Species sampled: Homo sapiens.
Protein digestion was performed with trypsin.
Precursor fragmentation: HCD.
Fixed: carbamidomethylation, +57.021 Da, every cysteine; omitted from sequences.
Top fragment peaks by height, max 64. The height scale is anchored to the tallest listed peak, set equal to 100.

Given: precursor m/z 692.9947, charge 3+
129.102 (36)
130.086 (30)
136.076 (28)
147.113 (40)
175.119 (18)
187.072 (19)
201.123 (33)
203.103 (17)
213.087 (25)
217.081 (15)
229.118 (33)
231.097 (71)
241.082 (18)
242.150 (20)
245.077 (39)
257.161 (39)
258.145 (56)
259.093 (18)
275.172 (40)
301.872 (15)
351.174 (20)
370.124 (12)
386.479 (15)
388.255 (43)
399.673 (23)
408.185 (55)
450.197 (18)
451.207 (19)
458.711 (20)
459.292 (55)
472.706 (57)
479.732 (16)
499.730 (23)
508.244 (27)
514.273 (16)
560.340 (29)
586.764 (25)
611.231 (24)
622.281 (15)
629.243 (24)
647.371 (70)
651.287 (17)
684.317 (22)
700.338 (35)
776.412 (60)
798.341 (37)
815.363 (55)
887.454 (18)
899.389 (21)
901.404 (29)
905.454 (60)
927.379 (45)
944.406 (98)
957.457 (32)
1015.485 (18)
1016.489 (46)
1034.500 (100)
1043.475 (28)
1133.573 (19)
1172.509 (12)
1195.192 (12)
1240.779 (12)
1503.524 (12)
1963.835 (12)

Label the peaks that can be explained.
129.102 (y1-H2O), 130.086 (y1-NH3), 147.113 (y1), 187.072 (int. GE), 201.123 (int. EV-CO), 217.081 (int. ES), 229.118 (int. EV), 231.097 (int. EE-CO), 241.082 (int. EE-H2O), 242.150 (int. LQ), 245.077 (int. ED), 257.161 (y2-H2O), 258.145 (y2-NH3), 259.093 (int. EE), 275.172 (y2), 388.255 (y3), 399.673 (b7-NH3²⁺), 408.185 (b7²⁺), 459.292 (y4), 472.706 (b8²⁺), 514.273 (b4), 560.340 (y5), 586.764 (b10²⁺), 647.371 (y6), 651.287 (b11²⁺), 700.338 (b6), 776.412 (y7), 798.341 (b7-NH3), 815.363 (b7), 887.454 (y8-H2O), 905.454 (y8), 927.379 (b8-NH3), 944.406 (b8), 1015.485 (a9), 1016.489 (y9-H2O), 1034.500 (y9), 1043.475 (b9), 1133.573 (y10), 1172.509 (b10)

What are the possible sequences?
(+43.01)-KRGEGEDEVEEESTALQK (99%)

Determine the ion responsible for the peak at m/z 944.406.
The peak at m/z 944.406 is the ion b8, which here means the first 8 residues (KRGEGEDE), charge 1+.

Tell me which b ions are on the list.
b4, b6, b7, b8, b9, b10 and b11.

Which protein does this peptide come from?
Remodeling and spacing factor 1 (RSF1, Q96T23), residues 799 to 816.